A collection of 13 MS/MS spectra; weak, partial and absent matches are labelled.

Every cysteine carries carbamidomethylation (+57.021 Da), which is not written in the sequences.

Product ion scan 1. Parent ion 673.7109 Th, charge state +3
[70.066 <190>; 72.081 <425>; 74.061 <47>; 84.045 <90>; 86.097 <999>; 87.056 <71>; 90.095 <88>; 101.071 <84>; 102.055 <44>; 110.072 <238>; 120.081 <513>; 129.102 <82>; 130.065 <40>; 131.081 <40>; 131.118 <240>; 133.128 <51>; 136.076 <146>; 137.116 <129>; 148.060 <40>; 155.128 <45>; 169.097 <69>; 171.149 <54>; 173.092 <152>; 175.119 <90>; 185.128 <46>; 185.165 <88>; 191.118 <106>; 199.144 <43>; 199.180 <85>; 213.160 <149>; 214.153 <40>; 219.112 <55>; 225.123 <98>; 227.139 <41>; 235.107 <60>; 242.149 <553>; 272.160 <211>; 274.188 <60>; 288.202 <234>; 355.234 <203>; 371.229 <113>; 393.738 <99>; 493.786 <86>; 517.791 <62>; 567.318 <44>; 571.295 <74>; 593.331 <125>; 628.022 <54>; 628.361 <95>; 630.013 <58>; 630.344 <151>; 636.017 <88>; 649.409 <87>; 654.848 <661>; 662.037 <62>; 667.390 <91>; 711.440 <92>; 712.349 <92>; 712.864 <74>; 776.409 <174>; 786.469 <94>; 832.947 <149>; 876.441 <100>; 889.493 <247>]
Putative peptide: LQLIKDYREKVESELR (confidence 90%)
Monoisotopic mass: 2018.1160 Da; From protein: 14-3-3 protein theta (YWHAQ, P27348); Location: 76-91; Species: Homo sapiens
Labelled peaks:
immonium V	72.081
immonium E-H2O	84.045
immonium L/I	86.097
immonium Q	101.071
immonium E	102.055
immonium Y	136.076
y1	175.119
a2	214.153
b2-NH3	225.123
b2	242.149
y2	288.202
b3	355.234
y14 3+	593.331
y15 3+	636.017
y10 2+	654.848
b6	711.440
y12 2+	776.409
y13 2+	832.947
y14 2+	889.493

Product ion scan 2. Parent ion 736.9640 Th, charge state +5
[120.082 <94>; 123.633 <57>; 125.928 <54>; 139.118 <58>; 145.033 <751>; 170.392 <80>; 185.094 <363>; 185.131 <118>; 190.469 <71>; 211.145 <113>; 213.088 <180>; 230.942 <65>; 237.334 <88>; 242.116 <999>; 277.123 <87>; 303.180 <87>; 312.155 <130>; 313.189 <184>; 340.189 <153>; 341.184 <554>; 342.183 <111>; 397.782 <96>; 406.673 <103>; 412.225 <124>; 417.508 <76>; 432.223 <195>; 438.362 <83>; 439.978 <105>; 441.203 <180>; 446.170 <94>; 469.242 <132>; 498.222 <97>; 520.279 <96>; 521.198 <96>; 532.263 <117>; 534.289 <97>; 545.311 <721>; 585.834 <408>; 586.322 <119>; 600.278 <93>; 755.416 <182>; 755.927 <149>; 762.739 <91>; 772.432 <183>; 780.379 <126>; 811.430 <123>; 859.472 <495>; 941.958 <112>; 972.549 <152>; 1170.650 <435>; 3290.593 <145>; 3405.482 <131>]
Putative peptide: [Acetyl]-AAGVAGWGVEAEEFEDAPDVEPLEPTLSNIIEQR (confidence 90%)
Monoisotopic mass: 3679.7530 Da; From protein: ATPase GET3 (GET3, O43681); Location: 2-35; Species: Homo sapiens
Labelled peaks:
immonium F	120.082
b2	185.094
int. PL	211.145
int. PD	213.088
b3	242.116
int. EF	277.123
y2	303.180
int. PDV	312.155
a4	313.189
int. EPL	340.189
b4	341.184
b5	412.225
y3	432.223
int. PDVE	441.203
b6	469.242
y4	545.311
y10 2+	585.834
y13 2+	755.416
y6	772.432
y14-NH3 2+	811.430
y7	859.472
y8	972.549
y10	1170.650

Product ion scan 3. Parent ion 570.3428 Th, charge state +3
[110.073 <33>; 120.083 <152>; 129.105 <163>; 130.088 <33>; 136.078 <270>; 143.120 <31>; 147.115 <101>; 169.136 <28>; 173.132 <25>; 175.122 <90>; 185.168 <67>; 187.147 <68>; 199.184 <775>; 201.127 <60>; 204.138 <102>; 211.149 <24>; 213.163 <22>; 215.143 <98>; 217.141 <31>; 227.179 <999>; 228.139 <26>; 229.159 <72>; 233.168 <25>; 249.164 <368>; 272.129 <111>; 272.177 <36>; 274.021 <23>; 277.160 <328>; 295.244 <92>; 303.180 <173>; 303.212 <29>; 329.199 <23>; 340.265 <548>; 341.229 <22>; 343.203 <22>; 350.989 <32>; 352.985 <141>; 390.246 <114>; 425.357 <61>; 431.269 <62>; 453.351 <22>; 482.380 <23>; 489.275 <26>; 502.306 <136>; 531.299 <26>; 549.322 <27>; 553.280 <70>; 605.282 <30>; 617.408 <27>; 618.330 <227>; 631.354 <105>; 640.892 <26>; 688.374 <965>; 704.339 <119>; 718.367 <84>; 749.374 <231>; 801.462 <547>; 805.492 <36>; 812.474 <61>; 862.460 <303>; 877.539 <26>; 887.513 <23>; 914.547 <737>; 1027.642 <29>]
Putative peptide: [Acetyl]-RDVRILLLGEAQVGK (confidence 99%)
Monoisotopic mass: 1707.9996 Da; From protein: Mitochondrial Rho GTPase 2 (RHOT2, Q8IXI1); Location: 3-17; Species: Homo sapiens
Labelled peaks:
y1-H2O	129.105
y1-NH3	130.088
y1	147.115
y2	204.138
int. ILL	340.265
y4	431.269
int. ILLL	453.351
y5	502.306
y6	631.354
y7	688.374
y8	801.462
y9	914.547
y10	1027.642

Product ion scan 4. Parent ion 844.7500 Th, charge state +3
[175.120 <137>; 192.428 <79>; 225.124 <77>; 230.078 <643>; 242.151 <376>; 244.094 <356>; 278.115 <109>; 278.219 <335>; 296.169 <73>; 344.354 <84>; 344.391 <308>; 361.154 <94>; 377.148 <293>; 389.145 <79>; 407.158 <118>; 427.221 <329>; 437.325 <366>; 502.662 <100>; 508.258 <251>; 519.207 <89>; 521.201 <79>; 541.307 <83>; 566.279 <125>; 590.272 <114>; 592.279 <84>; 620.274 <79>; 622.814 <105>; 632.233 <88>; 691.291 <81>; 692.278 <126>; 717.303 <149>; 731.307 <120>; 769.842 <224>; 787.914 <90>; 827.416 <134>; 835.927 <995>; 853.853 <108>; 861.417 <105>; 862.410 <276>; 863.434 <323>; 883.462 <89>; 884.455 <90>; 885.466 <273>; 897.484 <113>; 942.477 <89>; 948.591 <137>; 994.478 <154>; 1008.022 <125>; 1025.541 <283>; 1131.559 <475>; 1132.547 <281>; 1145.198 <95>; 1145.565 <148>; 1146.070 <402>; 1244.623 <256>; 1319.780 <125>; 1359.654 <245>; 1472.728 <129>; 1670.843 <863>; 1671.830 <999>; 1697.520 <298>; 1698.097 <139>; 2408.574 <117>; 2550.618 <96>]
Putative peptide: IQGGYENVPTIDIHMNQIGFER as its M+1 isotope (confidence 90%)
Monoisotopic mass: 2530.2275 Da; From protein: Procollagen-lysine,2-oxoglutarate 5-dioxygenase 1 (PLOD1, Q02809); Location: 589-610; Species: Homo sapiens
Labelled peaks:
y1	175.120
b2-NH3	225.124
b2	242.151
int. GGY	278.115
int. YEN-H2O	389.145
int. YEN	407.158
int. PTID	427.221
y4	508.258
y9 2+	566.279
y10 2+	622.814
y14-NH3 2+	827.416
y14 2+	835.927
b8	861.417
y7	863.434
y15 2+	885.466
y16 2+	942.477
y8	994.478
y9	1131.559
y20 2+	1145.565
y20 2+ isotope	1146.070
y10	1244.623
y11	1359.654
y12	1472.728
y14	1670.843

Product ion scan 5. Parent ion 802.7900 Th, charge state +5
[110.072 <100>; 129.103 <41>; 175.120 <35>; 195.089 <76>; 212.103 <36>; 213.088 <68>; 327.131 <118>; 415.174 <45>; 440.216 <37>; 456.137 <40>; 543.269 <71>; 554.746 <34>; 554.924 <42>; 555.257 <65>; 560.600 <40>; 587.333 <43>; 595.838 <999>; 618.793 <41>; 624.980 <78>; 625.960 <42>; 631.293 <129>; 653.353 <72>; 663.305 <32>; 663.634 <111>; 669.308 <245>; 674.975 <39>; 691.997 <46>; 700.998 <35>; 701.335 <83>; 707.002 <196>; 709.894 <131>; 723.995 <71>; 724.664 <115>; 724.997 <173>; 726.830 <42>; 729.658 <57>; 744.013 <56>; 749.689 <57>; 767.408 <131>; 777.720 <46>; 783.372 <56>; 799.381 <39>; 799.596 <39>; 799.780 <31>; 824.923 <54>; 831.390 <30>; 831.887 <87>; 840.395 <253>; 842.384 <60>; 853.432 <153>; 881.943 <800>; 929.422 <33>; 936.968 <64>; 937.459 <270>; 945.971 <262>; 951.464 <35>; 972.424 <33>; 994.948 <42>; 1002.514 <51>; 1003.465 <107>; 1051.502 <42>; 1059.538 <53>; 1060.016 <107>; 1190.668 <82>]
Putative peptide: HGGYKPSDEHKTDLNPDNLQGGDDLDPNYVLSSRVR as its M+1 isotope (confidence 90%)
Monoisotopic mass: 4007.8998 Da; From protein: Creatine kinase B-type (CKB, P12277); Location: 97-132; Species: Homo sapiens
Labelled peaks:
immonium H	110.072
y1	175.120
b2	195.089
int. NP	212.103
int. PD	213.088
int. NPD	327.131
b4	415.174
int. DLNP	440.216
b5	543.269
b10 2+	554.746
b15 3+	560.600
y5-NH3	587.333
y10 2+	595.838
b11 2+	618.793
b17 3+	631.293
y11 2+	653.353
b19 3+	707.002
y12 2+	709.894
b13 2+	726.830
b20 3+	749.689
y13 2+	767.408
b14 2+	783.372
y14 2+	824.923
b15-H2O 2+	831.390
b15-NH3 2+	831.887
b15 2+	840.395
b8	842.384
y15 2+	853.432
y16 2+	881.943
y17-H2O 2+	936.968
y17-NH3 2+	937.459
y17 2+	945.971
b18-NH3 2+	994.948
y18 2+	1002.514
b18 2+	1003.465
y19 2+	1059.538
y10	1190.668

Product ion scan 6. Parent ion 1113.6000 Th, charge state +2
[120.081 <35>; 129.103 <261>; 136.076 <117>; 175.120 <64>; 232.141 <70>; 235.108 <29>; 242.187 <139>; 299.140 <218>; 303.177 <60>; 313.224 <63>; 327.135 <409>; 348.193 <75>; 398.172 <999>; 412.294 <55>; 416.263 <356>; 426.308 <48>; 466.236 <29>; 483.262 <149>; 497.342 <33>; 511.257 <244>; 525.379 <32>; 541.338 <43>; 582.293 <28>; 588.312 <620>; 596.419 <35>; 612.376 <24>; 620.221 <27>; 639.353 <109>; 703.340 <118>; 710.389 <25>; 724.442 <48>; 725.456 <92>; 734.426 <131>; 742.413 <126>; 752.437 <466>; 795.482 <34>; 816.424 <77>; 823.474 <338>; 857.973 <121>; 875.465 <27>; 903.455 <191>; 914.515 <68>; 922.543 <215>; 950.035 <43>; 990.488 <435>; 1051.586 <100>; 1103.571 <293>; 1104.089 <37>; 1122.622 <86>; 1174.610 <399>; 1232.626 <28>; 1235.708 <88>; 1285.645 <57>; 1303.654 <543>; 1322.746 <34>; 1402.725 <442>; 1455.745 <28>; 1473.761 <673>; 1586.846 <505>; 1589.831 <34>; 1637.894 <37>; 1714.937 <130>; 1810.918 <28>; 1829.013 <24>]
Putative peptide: [Acetyl]-RAIEKLAVEALSSLDGDLAGR (confidence 90%)
Monoisotopic mass: 2225.2016 Da; From protein: Creatine kinase B-type (CKB, P12277); Location: 152-172; Species: Homo sapiens
Labelled peaks:
y1	175.120
y2	232.141
int. KL	242.187
y3	303.177
int. KLA	313.224
int. KLAV	412.294
y4	416.263
y6	588.312
y7	703.340
y8	816.424
y17 2+	857.973
y9	903.455
y10	990.488
y11	1103.571
y12	1174.610
y13-H2O	1285.645
y13	1303.654
y14	1402.725
y15-H2O	1455.745
y15	1473.761
y16	1586.846
y17	1714.937

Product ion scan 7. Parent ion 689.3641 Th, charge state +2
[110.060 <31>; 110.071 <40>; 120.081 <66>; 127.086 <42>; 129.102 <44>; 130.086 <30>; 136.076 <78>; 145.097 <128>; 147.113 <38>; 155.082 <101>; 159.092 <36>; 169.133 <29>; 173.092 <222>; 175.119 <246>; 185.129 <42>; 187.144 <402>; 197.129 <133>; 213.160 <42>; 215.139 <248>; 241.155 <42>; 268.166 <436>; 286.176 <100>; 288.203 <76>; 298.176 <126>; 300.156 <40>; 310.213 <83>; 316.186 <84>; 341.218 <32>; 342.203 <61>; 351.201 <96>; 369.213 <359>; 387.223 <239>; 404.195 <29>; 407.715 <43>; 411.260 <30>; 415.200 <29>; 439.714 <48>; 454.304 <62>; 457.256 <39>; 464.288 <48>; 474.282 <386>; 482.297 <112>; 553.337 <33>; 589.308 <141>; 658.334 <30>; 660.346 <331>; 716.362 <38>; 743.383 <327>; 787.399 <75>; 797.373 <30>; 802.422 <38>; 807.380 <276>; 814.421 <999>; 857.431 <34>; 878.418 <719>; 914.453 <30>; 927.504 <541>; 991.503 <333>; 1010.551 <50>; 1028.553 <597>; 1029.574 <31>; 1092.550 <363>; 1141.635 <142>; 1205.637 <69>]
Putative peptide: ATLTLAM[Oxidation]ADWLR (confidence 99%)
Monoisotopic mass: 1376.7122 Da; From protein: Synemin (SYNM, O15061); Location: 281-292; Species: Homo sapiens
Labelled peaks:
a2	145.097
b2-H2O	155.082
immonium W	159.092
b2	173.092
y1	175.119
int. LA	185.129
int. TL-CO	187.144
int. TL-H2O	197.129
int. TL	215.139
b3-H2O	268.166
b3	286.176
y2	288.203
int. TLT-H2O	298.176
int. TLT	316.186
b4-H2O	369.213
b4	387.223
y6 2+	404.195
y7-CH4SO 2+	407.715
int. DWL	415.200
y7 2+	439.714
y3-NH3	457.256
y3	474.282
b5-H2O	482.297
b6-H2O	553.337
y4	589.308
y5	660.346
y6-CH4SO	743.383
y6	807.380
y7-CH4SO	814.421
y7	878.418
y8-CH4SO	927.504
y8	991.503
y9-CH4SO	1028.553
y9	1092.550
y10-CH4SO	1141.635
y10	1205.637

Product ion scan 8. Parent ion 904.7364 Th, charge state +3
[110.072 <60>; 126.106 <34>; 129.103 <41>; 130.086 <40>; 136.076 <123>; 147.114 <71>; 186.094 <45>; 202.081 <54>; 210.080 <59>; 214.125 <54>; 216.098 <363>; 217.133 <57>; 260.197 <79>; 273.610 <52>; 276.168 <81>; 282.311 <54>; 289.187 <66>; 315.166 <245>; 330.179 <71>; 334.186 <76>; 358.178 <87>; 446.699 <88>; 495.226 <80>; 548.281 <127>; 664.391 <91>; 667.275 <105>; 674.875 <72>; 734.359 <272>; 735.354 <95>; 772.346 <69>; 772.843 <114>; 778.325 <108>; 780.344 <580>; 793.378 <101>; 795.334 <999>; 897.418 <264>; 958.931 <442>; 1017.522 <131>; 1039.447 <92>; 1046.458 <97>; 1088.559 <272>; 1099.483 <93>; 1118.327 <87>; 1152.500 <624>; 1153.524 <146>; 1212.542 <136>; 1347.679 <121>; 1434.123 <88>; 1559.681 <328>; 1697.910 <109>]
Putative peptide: AGGSHQEQPPYPSYNSNYWNSTAR as its M+1 isotope (confidence 90%)
Monoisotopic mass: 2710.1797 Da; From protein: BAG family molecular chaperone regulator 4 (BAG4, O95429); Location: 85-108; Species: Homo sapiens
Labelled peaks:
immonium H	110.072
immonium Y	136.076
int. NS	202.081
y3-NH3	330.179
int. PPY	358.178
b9 2+	446.699
b10 2+	495.226
y5	548.281
b7	667.275
y6	734.359
b8-NH3	778.325
y13 2+	780.344
b8	795.334
y7	897.418
y16 2+	958.931
b11	1152.500
y10	1212.542
y13	1559.681

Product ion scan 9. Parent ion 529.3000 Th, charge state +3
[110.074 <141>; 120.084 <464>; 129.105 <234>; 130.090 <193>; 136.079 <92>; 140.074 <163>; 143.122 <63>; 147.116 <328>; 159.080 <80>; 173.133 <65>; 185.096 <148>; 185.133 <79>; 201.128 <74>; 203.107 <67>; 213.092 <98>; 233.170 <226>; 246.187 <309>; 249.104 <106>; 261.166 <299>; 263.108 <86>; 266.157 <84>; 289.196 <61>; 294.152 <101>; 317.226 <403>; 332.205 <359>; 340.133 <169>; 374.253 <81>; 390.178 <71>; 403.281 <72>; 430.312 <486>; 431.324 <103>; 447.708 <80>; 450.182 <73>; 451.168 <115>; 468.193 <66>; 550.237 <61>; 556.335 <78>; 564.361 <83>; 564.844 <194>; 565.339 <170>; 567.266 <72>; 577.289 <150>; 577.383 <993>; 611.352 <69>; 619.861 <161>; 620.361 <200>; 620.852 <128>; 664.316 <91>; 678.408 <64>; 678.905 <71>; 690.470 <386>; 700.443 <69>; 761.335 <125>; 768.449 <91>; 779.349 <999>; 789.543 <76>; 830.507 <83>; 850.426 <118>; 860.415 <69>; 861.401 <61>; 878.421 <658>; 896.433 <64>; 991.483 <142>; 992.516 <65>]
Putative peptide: ETVKHSDVLFLAVK (confidence 60%)
Labelled peaks:
y11-H2O 2+	619.861
y11-NH3 2+	620.361
y12 2+	678.408
y12 2+ isotope	678.905
b8-H2O	878.421
b8	896.433
b9-NH3	992.516

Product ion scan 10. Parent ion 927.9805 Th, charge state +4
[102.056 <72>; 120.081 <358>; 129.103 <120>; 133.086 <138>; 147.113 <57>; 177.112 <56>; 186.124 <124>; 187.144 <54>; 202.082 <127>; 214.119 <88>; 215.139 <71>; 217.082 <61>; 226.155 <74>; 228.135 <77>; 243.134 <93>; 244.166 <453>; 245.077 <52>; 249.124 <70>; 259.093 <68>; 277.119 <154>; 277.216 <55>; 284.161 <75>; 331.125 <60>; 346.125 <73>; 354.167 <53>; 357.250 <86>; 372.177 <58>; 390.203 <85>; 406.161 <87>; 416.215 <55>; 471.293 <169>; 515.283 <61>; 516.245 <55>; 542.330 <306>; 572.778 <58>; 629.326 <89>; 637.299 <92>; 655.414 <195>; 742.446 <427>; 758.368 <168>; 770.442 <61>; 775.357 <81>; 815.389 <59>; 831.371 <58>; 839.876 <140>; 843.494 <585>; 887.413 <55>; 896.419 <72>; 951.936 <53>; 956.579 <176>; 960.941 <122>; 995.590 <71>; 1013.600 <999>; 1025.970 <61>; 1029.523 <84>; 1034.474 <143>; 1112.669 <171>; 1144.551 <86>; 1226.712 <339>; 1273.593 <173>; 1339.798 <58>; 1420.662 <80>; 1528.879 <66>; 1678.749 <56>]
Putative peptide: SNEGKLEGLTDEFEELEFLSTINVGLTSIANLPK as its M+1 isotope (confidence 90%)
Monoisotopic mass: 3706.8829 Da; From protein: Acidic leucine-rich nuclear phosphoprotein 32 family member A (ANP32A, P39687); Location: 29-62; Species: Homo sapiens
Labelled peaks:
immonium E	102.056
immonium F	120.081
y1-H2O	129.103
y1	147.113
int. GK	186.124
int. LT-CO	187.144
b2	202.082
int. NV	214.119
int. LT	215.139
int. TD	217.082
y2-H2O	226.155
int. IN	228.135
int. LE	243.134
y2	244.166
int. DE	245.077
int. EF-CO	249.124
int. EE	259.093
int. EF	277.119
b3	331.125
int. TDE	346.125
int. EEL-H2O	354.167
y3	357.250
int. EEL	372.177
int. LEF	390.203
int. EFE	406.161
int. STIN	416.215
y4	471.293
b5	516.245
y5	542.330
b11 2+	572.778
b6	629.326
b12 2+	637.299
y6	655.414
y7	742.446
b7	758.368
b14 2+	775.357
b8	815.389
b15-NH3 2+	831.371
b15 2+	839.876
y8	843.494
b16-H2O 2+	887.413
b16 2+	896.419
b17-H2O 2+	951.936
y9	956.579
b17 2+	960.941
y10-H2O	995.590
y10	1013.600
b18-NH3 2+	1025.970
b10	1029.523
b18 2+	1034.474
y11	1112.669
b11	1144.551
y12	1226.712
b12	1273.593
y13	1339.798
b13	1420.662
b15	1678.749

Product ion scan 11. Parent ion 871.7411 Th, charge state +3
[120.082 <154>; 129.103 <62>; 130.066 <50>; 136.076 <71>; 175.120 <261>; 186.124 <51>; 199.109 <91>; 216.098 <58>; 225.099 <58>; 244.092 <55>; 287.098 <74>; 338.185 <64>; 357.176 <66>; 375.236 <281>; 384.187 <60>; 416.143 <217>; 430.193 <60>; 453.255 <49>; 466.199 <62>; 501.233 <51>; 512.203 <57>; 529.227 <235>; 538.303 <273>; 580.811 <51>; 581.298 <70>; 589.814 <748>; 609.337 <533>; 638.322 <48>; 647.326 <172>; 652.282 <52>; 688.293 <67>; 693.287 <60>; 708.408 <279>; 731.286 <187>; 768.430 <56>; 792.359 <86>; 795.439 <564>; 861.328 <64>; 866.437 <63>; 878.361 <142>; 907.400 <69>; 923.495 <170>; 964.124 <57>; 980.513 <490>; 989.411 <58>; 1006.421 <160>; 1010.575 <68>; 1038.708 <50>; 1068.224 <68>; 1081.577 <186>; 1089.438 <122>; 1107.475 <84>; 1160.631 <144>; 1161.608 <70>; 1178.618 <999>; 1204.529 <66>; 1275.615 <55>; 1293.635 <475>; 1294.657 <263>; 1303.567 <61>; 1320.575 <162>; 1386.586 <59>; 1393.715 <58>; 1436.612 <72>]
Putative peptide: N[Deamidated]GNELSDFQTNVDPTGQSVAYSIR (confidence 80%); or NGN[Deamidated]ELSDFQTNVDPTGQSVAYSIR (confidence 15%)
The doubt is over which residue is modified.
From protein: Signal-regulatory protein gamma (SIRPG, Q9P1W8); Location: 185-208; Species: Homo sapiens
Labelled peaks for the first candidate:
immonium F	120.082
immonium Y	136.076
y1	175.120
int. PT	199.109
int. TN	216.098
int. NE	244.092
b3	287.098
int. NEL	357.176
y3	375.236
int. PTGQ	384.187
b4	416.143
int. TNVD	430.193
a5	501.233
b5-NH3	512.203
b5	529.227
y4	538.303
y11-H2O 2+	580.811
y11-NH3 2+	581.298
y11 2+	589.814
y5	609.337
y12-H2O 2+	638.322
y12 2+	647.326
y6	708.408
b7	731.286
y7	795.439
b8-NH3	861.328
b8	878.361
y8	923.495
y9	980.513
b9	1006.421
y10	1081.577
b10-H2O	1089.438
b10	1107.475
y11-NH3	1161.608
y11	1178.618
y12	1293.635
b12	1320.575

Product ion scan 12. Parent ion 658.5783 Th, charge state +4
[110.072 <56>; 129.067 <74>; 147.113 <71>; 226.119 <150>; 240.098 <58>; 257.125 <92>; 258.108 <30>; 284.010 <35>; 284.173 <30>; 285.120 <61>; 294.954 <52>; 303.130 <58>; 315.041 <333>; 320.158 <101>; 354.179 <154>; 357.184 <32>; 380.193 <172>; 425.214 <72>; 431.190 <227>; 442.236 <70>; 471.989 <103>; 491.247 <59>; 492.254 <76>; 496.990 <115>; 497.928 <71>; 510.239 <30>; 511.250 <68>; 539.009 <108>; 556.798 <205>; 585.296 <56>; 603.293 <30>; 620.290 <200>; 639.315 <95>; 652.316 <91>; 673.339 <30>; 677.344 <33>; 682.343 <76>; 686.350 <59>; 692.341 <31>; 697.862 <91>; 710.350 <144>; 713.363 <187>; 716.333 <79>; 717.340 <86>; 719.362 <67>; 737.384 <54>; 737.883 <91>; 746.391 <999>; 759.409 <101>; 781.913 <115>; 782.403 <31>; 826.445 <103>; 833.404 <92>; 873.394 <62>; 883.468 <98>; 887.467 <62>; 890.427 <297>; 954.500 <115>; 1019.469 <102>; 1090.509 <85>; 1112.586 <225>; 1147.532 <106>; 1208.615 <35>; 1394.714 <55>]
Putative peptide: SSQQPSTPQQAPPGQPQQGTFVAHK (confidence 90%)
Monoisotopic mass: 2630.2837 Da; From protein: Zinc finger CCCH domain-containing protein 18 (ZC3H18, Q86VM9); Location: 790-814; Species: Homo sapiens
Labelled peaks:
immonium H	110.072
y1	147.113
y2	284.173
b3-H2O	285.120
b3	303.130
int. QQP	354.179
int. PPGQ	380.193
int. PQQA	425.214
b4	431.190
y14 3+	497.928
b5-H2O	510.239
int. PSTPQ	511.250
y10 2+	556.798
int. PSTPQQ	639.315
y13 2+	697.862
y14-H2O 2+	737.384
y14-NH3 2+	737.883
y14 2+	746.391
y7	759.409
y15 2+	781.913
y8	887.467
y10	1112.586
y13	1394.714

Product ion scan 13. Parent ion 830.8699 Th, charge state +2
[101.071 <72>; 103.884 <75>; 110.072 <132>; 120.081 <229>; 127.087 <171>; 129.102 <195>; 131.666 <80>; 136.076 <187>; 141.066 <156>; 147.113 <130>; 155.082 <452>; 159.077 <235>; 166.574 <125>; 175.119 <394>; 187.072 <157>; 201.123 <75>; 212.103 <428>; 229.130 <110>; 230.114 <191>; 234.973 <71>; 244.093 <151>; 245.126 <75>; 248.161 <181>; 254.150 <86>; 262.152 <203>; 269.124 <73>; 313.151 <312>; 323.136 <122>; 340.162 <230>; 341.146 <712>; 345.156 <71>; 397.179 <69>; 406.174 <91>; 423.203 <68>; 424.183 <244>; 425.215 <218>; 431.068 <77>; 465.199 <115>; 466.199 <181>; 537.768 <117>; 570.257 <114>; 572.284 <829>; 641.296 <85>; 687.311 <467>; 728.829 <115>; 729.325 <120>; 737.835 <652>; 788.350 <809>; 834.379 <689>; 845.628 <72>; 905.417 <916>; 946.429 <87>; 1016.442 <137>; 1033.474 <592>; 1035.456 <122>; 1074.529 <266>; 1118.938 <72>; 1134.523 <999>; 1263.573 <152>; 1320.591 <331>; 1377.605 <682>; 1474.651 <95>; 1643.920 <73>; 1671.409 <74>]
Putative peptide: GEPGGQ[Deamidated]TQAFDFYSR (confidence 99%)
Monoisotopic mass: 1659.7165 Da; From protein: Phenazine biosynthesis-like domain-containing protein (PBLD, P30039); Location: 202-216; Species: Homo sapiens
Labelled peaks:
immonium Q	101.071
immonium F	120.081
int. PG-CO	127.087
immonium Y	136.076
int. PG	155.082
a2	159.077
y1	175.119
b2	187.072
int. PGG	212.103
int. TQ	230.114
int. GGQ[Deamidated]	244.093
y2-NH3	245.126
y2	262.152
a4	313.151
b4-H2O	323.136
b4	341.146
y3	425.215
int. PGGQ[Deamidated]TQ	570.257
y4	572.284
y5	687.311
y13-H2O 2+	728.829
y13-NH3 2+	729.325
y13 2+	737.835
y6	834.379
y7	905.417
y8-NH3	1016.442
y8	1033.474
y9	1134.523
y10	1263.573
y11	1320.591
y12	1377.605
y13	1474.651

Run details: This one is from Homo sapiens. The protease used was trypsin. Fragmentation type: HCD.